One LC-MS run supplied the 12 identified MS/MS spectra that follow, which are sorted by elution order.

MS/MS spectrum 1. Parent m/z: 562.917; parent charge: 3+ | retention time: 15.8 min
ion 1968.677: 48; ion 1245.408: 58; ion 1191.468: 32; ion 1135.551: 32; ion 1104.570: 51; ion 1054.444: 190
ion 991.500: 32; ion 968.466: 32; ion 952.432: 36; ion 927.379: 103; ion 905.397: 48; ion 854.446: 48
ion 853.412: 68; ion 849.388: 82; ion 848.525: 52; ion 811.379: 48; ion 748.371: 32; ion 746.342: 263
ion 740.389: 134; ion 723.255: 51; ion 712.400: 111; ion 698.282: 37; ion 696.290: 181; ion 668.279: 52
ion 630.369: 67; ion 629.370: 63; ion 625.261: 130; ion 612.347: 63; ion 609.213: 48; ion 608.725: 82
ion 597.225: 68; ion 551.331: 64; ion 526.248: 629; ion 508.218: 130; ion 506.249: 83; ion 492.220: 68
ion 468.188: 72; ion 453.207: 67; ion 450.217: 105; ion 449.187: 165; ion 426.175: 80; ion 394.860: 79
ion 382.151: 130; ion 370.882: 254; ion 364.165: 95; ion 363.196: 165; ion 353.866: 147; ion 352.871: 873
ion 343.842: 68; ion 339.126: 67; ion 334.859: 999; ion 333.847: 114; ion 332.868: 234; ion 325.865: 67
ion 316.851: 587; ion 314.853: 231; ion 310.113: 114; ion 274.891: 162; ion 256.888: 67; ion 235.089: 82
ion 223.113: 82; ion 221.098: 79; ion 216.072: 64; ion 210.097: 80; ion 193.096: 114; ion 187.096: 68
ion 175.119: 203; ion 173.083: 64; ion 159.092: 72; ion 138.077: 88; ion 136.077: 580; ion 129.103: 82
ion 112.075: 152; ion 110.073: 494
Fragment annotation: 175.119 -> y1; 363.196 -> y3; 746.342 -> y6; 453.207 -> b4; 625.261 -> b6; 696.290 -> b7; 492.220 -> b5-H2O; 310.113 -> int. DHG; 110.073 -> Imm-H; 136.077 -> Imm-Y
Proposed sequence: VTDHGDASGTGYYSTR
P(correct): 0.90

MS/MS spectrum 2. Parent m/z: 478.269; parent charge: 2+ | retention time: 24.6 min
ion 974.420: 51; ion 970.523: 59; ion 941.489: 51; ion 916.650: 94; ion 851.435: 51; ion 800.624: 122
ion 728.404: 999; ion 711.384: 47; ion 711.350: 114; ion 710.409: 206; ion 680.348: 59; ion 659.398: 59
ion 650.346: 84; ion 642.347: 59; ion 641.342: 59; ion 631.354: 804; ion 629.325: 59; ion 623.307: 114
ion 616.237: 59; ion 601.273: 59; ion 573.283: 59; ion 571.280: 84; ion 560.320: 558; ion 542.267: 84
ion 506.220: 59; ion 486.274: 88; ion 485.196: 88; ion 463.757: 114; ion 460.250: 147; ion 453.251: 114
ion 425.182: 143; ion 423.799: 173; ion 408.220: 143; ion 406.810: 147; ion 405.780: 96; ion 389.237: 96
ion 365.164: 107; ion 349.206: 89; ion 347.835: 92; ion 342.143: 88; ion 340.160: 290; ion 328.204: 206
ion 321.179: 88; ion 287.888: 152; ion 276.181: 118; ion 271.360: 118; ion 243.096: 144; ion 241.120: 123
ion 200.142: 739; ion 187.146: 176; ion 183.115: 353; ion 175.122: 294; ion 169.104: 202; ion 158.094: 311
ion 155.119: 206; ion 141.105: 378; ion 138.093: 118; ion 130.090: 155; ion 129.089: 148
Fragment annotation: 175.122 -> y1; 560.320 -> y5; 631.354 -> y6; 728.404 -> y7; 453.251 -> b5; 158.094 -> y1-NH3; 486.274 -> y4-NH3; 710.409 -> y7-H2O; 711.384 -> y7-NH3; 200.142 -> a2
Proposed sequence: NLPAGNITR
P(correct): 0.99

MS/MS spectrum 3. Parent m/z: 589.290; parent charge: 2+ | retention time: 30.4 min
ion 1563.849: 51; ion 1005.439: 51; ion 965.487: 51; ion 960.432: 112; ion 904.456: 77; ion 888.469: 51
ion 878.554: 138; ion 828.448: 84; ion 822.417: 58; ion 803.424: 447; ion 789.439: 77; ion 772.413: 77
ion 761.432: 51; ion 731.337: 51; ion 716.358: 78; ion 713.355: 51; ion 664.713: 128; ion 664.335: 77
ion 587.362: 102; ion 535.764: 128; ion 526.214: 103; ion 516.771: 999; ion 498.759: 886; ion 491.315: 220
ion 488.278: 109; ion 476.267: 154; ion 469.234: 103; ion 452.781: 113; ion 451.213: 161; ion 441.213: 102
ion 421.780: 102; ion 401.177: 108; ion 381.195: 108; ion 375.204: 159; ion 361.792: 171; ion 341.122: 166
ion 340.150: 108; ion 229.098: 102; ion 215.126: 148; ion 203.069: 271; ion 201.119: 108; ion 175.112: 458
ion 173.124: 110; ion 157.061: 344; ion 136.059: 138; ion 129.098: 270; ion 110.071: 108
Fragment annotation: 375.204 -> y3; 488.278 -> y4; 587.362 -> y5; 803.424 -> y7; 904.456 -> y8; 203.069 -> b2
Proposed sequence: SDATSEVLEAR
P(correct): 0.90

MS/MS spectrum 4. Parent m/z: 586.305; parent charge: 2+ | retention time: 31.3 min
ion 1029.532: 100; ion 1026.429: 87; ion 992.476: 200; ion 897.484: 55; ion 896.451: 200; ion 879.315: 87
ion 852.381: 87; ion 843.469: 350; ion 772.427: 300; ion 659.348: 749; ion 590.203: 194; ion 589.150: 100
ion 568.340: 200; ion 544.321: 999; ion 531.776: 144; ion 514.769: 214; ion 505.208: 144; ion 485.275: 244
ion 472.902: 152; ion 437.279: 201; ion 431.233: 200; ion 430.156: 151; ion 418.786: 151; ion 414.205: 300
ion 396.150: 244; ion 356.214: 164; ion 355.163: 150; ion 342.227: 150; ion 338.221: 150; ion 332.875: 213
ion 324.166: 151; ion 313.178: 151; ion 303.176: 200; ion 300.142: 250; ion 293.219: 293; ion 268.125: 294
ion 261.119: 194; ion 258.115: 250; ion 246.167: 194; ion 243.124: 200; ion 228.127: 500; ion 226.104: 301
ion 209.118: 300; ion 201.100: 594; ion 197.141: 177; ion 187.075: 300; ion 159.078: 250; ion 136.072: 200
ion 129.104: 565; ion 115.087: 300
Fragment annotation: 303.176 -> y3; 431.233 -> y4; 544.321 -> y5; 659.348 -> y6; 772.427 -> y7; 843.469 -> y8; 1029.532 -> y10; 414.205 -> y4-NH3; 115.087 -> a2
Proposed sequence: AAGEALDIQGAR
P(correct): 0.99

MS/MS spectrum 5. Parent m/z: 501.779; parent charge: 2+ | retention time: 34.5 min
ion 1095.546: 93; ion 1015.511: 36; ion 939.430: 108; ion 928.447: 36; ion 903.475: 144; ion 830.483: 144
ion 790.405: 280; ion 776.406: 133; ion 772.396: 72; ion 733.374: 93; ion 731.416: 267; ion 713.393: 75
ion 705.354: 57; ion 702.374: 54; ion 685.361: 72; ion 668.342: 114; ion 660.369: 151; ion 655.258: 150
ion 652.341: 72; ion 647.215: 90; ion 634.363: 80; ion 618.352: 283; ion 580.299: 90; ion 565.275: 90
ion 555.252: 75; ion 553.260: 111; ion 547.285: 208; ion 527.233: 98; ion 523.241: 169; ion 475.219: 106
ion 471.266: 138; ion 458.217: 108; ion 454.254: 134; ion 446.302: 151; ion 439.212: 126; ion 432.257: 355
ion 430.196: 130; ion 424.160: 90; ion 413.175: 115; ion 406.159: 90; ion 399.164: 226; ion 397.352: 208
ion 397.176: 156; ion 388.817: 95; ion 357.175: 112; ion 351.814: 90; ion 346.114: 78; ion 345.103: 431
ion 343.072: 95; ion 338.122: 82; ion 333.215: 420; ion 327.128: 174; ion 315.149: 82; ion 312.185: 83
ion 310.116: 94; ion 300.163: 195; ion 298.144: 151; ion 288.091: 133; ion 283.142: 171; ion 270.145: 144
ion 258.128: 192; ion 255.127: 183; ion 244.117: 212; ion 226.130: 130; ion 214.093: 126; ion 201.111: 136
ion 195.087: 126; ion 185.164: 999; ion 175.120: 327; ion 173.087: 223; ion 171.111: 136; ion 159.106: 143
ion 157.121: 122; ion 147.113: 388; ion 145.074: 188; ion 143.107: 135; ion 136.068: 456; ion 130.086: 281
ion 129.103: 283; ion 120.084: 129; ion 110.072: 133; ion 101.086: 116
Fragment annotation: 175.120 -> y1; 432.257 -> y4; 547.285 -> y5; 660.369 -> y6; 731.416 -> y7; 830.483 -> y8; 713.393 -> y7-H2O
Proposed sequence: ATVALDVASR
P(correct): 0.90

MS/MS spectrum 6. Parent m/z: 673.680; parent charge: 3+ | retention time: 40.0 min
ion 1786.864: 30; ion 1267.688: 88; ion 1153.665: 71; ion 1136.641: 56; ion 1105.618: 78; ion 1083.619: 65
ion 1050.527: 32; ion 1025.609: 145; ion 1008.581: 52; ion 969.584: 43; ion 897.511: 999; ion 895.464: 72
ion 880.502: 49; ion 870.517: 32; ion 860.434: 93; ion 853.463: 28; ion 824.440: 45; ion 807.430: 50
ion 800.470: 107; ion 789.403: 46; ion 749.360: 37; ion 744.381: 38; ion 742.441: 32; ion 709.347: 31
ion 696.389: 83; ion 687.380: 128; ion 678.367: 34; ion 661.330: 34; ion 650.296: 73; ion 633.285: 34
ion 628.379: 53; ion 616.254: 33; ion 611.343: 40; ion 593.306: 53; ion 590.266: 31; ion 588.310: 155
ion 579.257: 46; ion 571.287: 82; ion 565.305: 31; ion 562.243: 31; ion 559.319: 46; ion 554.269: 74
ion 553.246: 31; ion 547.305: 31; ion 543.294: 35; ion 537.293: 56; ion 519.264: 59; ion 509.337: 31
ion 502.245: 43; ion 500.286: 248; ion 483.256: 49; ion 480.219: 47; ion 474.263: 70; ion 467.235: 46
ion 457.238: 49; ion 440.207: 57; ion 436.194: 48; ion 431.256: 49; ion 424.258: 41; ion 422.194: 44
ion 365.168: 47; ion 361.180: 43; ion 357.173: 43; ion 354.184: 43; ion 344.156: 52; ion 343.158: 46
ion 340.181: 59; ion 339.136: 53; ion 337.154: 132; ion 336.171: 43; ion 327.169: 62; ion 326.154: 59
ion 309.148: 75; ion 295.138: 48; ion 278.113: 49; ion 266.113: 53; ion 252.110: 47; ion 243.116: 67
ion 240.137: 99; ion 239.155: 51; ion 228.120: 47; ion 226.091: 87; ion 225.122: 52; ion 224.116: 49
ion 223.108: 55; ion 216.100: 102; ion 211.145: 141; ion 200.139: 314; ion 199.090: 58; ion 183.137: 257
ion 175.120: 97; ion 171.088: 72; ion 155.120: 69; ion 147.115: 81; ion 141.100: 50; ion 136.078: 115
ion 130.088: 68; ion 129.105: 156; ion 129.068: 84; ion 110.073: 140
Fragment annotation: 175.120 -> y1; 361.180 -> y3; 474.263 -> y4; 588.310 -> y5; 687.380 -> y6; 800.470 -> y7; 897.511 -> y8; 1025.609 -> y9; 1153.665 -> y10; 1267.688 -> y11; 216.100 -> b2; 344.156 -> b3; 457.238 -> y4-NH3; 571.287 -> y5-NH3; 880.502 -> y8-NH3; 1008.581 -> y9-NH3; 1136.641 -> y10-NH3; 553.246 -> b10-NH3++; 424.258 -> int. PLVN; 136.078 -> Imm-Y
Proposed sequence: TNQGTSYNQKPLVNLGER
P(correct): 0.99

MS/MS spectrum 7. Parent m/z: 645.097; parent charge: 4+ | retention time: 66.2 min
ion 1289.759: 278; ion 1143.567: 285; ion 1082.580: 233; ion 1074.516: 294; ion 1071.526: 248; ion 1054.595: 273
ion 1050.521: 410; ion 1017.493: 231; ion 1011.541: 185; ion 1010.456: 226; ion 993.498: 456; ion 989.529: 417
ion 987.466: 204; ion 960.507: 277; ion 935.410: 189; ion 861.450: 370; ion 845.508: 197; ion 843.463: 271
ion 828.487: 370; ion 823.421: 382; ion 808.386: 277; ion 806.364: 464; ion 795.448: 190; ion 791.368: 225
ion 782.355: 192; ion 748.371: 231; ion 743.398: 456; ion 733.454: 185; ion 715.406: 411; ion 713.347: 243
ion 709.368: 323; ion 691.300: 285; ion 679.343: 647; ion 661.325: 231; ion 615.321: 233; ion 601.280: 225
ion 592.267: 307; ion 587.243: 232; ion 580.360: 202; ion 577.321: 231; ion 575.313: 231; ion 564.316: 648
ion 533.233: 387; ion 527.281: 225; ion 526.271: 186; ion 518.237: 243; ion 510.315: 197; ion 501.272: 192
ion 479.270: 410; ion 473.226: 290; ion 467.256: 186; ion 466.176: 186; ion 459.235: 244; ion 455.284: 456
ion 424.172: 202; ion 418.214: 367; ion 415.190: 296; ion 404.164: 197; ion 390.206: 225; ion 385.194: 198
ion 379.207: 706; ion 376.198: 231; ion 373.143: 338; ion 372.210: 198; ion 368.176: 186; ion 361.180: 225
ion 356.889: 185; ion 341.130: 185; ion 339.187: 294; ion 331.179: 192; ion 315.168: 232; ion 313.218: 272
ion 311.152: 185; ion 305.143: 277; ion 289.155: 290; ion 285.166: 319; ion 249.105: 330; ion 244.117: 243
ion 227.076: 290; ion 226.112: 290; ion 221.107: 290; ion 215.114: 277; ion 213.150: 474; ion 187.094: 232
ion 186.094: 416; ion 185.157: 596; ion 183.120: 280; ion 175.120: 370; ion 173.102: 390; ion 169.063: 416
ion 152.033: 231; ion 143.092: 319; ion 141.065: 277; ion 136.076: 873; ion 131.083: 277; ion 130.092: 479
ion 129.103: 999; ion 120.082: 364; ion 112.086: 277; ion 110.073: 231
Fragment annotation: 175.120 -> y1; 709.368 -> y6; 823.421 -> y7; 993.498 -> y9; 1050.521 -> y10; 379.207 -> b3; 215.114 -> y2-NH3; 806.364 -> y7-NH3; 743.398 -> b7-NH3; 110.073 -> Imm-H; 112.086 -> Imm-R-NH3; 120.082 -> Imm-F
Proposed sequence: QHIRPGAIVGALANEGGLNSKDFGR
P(correct): 0.90

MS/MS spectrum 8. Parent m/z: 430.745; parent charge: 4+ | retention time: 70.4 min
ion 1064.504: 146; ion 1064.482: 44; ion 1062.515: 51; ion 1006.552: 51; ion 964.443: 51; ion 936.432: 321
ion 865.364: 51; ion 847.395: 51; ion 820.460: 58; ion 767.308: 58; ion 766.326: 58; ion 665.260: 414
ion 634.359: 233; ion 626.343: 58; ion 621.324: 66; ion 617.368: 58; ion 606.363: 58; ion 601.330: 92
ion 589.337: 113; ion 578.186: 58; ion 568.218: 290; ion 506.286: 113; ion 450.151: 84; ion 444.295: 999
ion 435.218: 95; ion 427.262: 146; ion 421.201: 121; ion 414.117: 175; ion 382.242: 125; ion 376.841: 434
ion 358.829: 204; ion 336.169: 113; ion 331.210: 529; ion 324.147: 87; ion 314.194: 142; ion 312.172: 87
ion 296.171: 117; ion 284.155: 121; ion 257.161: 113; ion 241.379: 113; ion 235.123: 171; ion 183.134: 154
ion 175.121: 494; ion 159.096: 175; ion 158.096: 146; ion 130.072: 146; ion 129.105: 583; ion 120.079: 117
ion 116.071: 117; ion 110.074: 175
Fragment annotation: 175.121 -> y1; 331.210 -> y3; 444.295 -> y4; 634.359 -> b6; 820.460 -> b7; 1064.504 -> b9; 257.161 -> y2-NH3; 427.262 -> y4-NH3; 382.242 -> b4-H2O; 336.169 -> int. TPH; 421.201 -> int. PHW; 568.218 -> int. HWED; 110.074 -> Imm-H
Proposed sequence: KAVTPHWEDVLLGVR
P(correct): 0.90

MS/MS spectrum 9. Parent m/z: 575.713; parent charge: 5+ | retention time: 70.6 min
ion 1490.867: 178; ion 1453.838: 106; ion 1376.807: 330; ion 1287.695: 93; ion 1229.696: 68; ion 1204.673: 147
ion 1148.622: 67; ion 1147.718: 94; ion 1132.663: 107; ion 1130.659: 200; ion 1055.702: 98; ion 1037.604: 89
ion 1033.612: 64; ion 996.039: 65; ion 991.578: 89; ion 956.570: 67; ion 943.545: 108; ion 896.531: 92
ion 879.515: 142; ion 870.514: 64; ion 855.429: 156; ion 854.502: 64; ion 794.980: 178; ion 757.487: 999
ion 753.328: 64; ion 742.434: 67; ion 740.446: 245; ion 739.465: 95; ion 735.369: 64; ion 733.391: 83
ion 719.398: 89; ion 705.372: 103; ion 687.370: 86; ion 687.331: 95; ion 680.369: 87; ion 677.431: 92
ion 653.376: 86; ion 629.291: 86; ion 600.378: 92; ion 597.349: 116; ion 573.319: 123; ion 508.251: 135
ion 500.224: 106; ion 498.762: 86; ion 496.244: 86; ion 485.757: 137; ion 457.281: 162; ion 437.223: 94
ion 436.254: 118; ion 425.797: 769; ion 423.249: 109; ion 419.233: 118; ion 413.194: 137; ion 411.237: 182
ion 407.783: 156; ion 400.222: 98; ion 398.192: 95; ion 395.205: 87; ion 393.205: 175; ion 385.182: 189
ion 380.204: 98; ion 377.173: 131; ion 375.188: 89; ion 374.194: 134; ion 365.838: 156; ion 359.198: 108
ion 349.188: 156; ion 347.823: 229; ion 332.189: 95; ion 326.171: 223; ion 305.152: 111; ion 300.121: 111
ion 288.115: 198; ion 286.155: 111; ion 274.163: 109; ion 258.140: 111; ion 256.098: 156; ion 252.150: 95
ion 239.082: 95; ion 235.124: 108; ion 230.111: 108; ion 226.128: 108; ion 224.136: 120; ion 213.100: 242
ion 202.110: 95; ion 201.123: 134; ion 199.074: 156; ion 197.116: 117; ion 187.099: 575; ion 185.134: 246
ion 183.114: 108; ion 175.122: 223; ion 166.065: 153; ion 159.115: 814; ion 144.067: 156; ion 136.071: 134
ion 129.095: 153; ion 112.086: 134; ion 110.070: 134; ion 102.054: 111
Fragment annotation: 175.122 -> y1; 757.487 -> y6; 457.281 -> y7++; 1147.718 -> y9; 653.376 -> y11++; 1376.807 -> y12; 794.980 -> y14++; 996.039 -> y18++; 359.198 -> b4; 740.446 -> y6-NH3; 896.531 -> y7-NH3; 1033.612 -> y8-NH3; 1130.659 -> y9-NH3; 879.515 -> y16-NH3++; 159.115 -> a2; 719.398 -> prec++++; 300.121 -> int. SPD; 110.070 -> Imm-H
Proposed sequence: SVATSPDLIDTGEVLAGTPHRPPKLFR
P(correct): 0.90

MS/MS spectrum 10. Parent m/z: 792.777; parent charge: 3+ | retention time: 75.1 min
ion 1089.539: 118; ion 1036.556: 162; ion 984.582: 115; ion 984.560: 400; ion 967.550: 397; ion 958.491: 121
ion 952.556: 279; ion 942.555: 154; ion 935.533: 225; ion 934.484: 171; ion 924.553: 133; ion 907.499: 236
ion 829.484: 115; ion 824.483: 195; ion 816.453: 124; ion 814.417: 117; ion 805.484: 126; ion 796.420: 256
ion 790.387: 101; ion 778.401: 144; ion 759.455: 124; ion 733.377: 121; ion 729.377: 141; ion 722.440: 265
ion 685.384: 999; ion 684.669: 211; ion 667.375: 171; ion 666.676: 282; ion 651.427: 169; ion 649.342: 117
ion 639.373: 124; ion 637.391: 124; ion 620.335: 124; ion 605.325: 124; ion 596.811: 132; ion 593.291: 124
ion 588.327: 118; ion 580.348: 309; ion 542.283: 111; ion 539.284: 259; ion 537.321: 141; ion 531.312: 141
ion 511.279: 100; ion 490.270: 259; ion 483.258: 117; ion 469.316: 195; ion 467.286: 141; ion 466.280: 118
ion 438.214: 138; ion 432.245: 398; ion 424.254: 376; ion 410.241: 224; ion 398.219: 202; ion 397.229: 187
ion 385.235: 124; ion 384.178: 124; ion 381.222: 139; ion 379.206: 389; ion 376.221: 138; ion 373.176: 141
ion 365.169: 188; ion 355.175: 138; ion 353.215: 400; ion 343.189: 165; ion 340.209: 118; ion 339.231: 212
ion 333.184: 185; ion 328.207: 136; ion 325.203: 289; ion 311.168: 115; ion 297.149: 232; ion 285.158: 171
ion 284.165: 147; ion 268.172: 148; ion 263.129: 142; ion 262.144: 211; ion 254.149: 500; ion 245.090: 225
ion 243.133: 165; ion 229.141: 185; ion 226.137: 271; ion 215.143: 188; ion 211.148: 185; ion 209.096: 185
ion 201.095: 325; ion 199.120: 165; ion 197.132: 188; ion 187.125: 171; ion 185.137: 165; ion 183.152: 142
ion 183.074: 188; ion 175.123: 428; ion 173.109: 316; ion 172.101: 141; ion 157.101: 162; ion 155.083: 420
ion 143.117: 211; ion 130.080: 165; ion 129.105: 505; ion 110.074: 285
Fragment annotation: 262.144 -> y2; 432.245 -> y4; 531.312 -> y5; 588.327 -> y6; 685.384 -> y7; 814.417 -> y8; 824.483 -> b8; 952.556 -> b9; 667.375 -> y7-H2O; 796.420 -> y8-H2O; 183.074 -> b2-H2O; 935.533 -> b9-NH3; 924.553 -> a9
Proposed sequence: EALTAPLKQIAANAGLEPGVVADK
P(correct): 0.90

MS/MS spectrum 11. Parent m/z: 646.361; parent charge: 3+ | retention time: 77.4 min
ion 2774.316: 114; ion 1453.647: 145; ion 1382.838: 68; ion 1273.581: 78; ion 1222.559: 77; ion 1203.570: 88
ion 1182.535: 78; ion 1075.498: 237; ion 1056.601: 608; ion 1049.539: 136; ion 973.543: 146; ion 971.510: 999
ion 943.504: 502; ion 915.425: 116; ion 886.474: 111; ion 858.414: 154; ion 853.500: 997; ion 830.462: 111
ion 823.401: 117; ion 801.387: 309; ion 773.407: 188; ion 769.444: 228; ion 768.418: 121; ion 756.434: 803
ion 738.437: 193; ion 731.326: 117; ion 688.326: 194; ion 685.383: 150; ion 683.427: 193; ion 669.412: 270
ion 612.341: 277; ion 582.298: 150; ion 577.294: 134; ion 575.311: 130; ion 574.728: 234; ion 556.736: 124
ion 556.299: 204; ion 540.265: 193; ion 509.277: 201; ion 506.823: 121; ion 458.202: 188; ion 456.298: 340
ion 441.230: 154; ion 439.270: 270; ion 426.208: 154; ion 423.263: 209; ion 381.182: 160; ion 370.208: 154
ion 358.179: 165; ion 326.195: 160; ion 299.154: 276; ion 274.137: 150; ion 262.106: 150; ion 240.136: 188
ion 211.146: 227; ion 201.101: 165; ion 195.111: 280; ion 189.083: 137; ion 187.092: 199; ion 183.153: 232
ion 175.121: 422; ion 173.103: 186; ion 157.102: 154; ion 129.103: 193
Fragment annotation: 175.121 -> y1; 456.298 -> y4; 669.412 -> y7; 853.500 -> y9; 458.202 -> b4; 971.510 -> b9; 439.270 -> y4-NH3; 738.437 -> y8-H2O; 370.208 -> y8-NH3++
Proposed sequence: DADRVMLLGIPSGGVPLAR
P(correct): 0.90

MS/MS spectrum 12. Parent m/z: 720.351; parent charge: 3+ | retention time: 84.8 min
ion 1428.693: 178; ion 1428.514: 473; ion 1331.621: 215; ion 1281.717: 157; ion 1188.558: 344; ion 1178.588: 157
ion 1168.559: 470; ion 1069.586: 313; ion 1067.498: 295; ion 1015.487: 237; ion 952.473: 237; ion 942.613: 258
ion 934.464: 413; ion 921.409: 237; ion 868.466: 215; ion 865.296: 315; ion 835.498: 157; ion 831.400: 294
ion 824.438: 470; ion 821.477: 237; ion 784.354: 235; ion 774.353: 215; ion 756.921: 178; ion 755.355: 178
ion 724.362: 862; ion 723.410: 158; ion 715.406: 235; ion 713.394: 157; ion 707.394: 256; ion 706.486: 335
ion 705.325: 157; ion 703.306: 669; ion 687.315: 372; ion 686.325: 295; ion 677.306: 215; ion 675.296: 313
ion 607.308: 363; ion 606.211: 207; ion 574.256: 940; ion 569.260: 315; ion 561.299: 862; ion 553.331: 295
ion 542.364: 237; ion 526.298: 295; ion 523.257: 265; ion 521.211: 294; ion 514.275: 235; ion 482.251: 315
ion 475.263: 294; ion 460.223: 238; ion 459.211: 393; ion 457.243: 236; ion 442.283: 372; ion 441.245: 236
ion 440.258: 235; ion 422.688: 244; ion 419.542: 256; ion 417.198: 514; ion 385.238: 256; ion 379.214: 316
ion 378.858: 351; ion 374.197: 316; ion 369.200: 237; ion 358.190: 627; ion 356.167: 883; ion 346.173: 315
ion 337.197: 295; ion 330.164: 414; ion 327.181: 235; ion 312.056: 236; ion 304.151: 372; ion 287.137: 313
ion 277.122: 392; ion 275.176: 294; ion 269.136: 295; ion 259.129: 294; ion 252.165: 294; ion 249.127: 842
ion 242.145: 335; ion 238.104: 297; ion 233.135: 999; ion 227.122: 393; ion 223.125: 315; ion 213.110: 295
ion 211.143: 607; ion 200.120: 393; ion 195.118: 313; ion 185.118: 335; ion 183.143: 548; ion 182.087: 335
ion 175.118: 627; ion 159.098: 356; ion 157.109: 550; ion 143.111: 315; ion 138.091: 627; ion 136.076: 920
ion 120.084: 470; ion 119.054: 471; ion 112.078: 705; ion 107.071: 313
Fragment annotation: 175.118 -> y1; 561.299 -> y5; 724.362 -> y6; 952.473 -> y8; 1067.498 -> y9; 1168.559 -> y10; 1331.621 -> y11; 1015.487 -> y17++; 277.122 -> b2; 157.109 -> y1-H2O; 287.137 -> y2-NH3; 457.243 -> y4-NH3; 934.464 -> y8-H2O; 356.167 -> b3-H2O; 249.127 -> a2; 346.173 -> a3; 136.076 -> Imm-Y
Proposed sequence: EFPLFPPYTDEVYSAVER
P(correct): 0.99

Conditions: The origin of the sample is Corynebacterium glutamicum ATCC 13032. The digestion used trypsin. Data were collected on TripleTOF 6600.